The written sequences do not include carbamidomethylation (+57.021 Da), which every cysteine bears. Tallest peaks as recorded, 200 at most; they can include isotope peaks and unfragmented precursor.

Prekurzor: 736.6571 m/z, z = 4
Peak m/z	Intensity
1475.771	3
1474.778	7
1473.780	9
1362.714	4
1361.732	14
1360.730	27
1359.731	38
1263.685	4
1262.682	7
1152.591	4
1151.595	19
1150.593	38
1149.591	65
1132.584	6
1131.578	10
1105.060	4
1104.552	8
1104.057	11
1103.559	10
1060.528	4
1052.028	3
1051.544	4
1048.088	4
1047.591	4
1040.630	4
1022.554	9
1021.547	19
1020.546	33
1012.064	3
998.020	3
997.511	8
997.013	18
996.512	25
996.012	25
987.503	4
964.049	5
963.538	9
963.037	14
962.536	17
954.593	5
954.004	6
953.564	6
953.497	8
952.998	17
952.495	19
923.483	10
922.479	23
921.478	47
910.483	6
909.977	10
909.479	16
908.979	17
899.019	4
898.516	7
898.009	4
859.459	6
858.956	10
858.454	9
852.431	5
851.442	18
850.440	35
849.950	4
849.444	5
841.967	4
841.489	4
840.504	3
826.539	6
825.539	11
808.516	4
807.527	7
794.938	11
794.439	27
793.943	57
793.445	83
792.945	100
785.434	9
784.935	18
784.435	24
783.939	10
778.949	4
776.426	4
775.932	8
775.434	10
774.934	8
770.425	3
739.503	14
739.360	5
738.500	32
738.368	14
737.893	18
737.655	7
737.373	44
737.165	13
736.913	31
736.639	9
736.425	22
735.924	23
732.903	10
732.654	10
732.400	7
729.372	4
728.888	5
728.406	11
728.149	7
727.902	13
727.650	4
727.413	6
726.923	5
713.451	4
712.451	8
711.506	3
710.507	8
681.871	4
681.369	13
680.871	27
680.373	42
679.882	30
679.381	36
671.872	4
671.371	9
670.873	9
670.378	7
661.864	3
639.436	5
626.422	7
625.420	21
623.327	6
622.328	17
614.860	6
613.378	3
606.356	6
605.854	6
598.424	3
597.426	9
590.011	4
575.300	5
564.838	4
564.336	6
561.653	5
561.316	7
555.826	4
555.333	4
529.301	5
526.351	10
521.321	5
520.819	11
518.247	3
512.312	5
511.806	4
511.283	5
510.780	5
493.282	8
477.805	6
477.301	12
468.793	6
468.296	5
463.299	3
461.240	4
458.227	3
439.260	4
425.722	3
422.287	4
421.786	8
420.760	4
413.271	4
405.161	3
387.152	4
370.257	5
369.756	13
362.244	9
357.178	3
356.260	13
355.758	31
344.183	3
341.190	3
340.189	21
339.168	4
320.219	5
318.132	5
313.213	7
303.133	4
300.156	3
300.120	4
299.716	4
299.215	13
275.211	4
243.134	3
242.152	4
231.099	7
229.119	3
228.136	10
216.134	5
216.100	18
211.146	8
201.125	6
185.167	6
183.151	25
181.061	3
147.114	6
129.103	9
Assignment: KRIQVISQSSTELNPIEVAIDEMSKK (confidence 0.99)
Chemical formula: C126H219N35O43S
Calculated monoisotopic mass: 2942.5747 Da
Error: +8.4 ppm
Share of listed intensity explained: 79%
Observed mass: 2942.599 Da
Order not shown by the fragments: K1-I3, I20-D21
Fragment annotation:
792.945 → b14++
793.445 → b14++ 13C
1149.591 → y10
793.943 → b14++ 13C2
921.478 → y8
680.373 → y12++
1150.593 → y10 13C
1359.731 → y12
679.381 → b12++
850.440 → y7
1020.546 → y9
738.500 → b6
679.882 → b12++ 13C
794.439 → b14++ 13C3
680.871 → y12++ 13C
1360.730 → y12 13C
996.512 → y18++ 13C
183.151 → internal-PI-CO
996.012 → y18++
784.435 → b14-NH3++
922.479 → y8 13C
625.420 → b5
340.189 → internal-PIE
952.495 → y17++
1021.547 → y9 13C
1151.595 → y10 13C2
997.013 → y18++ 13C2
784.935 → b14-NH3++ 13C
216.100 → internal-SQ
851.442 → y7 13C
952.998 → y17++ 13C
622.328 → y5
908.979 → y16++
962.536 → b17++
909.479 → y16++ 13C
963.037 → b17++ 13C
739.503 → b6 13C
1361.732 → y12 13C2
681.369 → y12++ 13C2
369.756 → b6++
477.301 → b8++
1104.057 → y20++ 13C
825.539 → b7
520.819 → b9++
1103.559 → y20++
909.977 → y16++ 13C2
228.136 → internal-QV
783.939 → b14-H2O++
1131.578 → y10-H2O
732.654 → precursor-NH3++++ 13C
526.351 → b4
858.956 → y15++ 13C
732.903 → precursor-NH3++++ 13C2
923.483 → y8 13C2
963.538 → b17++ 13C2
597.426 → a5
1022.554 → y9 13C2
362.244 → y3
858.454 → y15++
670.873 → b12-NH3++
1473.780 → y13
785.434 → b14-NH3++ 13C2
129.103 → y1-H2O
671.371 → b12-NH3++ 13C
493.282 → y4
1104.552 → y20++ 13C2
710.507 → a6
953.497 → y17++ 13C2
211.146 → internal-PI
997.511 → y18++ 13C3
626.422 → b5 13C
670.378 → b12-H2O++
313.213 → b5++
1474.778 → y13 13C
807.527 → b7-H2O
231.099 → internal-TE
732.400 → precursor-NH3++++
561.316 → b15+++
1262.682 → y11
898.516 → b16++ 13C
954.004 → y17++ 13C3
727.413 → b13-NH3++
605.854 → b11-H2O++
201.125 → internal-IS
564.336 → b10++
1132.584 → y10-H2O 13C
623.327 → y5 13C
614.860 → b11++
468.793 → b8-NH3++
477.805 → b8++ 13C
826.539 → b7 13C
859.459 → y15++ 13C2
606.356 → b11-H2O++ 13C
147.114 → y1
910.483 → y16++ 13C3
216.134 → internal-SK
561.653 → b15+++ 13C
511.283 → y9++ 13C
521.321 → b9++ 13C
510.780 → y9++
318.132 → internal-STE
726.923 → b13-H2O++
849.444 → y23+++
575.300 → y10++
370.257 → b6++ 13C
468.296 → b8-H2O++
1152.591 → y10 13C3
1105.060 → y20++ 13C3
987.503 → y18-NH3++
899.019 → b16++ 13C2
564.838 → b10++ 13C
413.271 → b7++
555.333 → b10-H2O++
439.260 → internal-PIEV
671.872 → b12-NH3++ 13C2
898.009 → b16++
461.240 → y8++
303.133 → internal-SQS
339.168 → internal-ELN-H2O
1047.591 → b19++
300.120 → internal-STE-H2O
1048.088 → b19++ 13C
555.826 → b10-NH3++
1263.685 → y11 13C
681.871 → y12++ 13C3
242.152 → internal-IQ
808.516 → b7-NH3
1040.630 → b9
275.211 → y2
598.424 → a5 13C
229.119 → internal-EV
243.134 → internal-EL
357.178 → internal-ELN
711.506 → a6 13C
458.227 → internal-TELN
1475.771 → y13 13C2
344.183 → internal-TEL
1012.064 → b18++
300.156 → internal-EVA
341.190 → internal-PIE 13C
425.722 → y7++

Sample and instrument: organism=Homo sapiens. Proteins were cut into peptides with trypsin. Fragmentation type: HCD.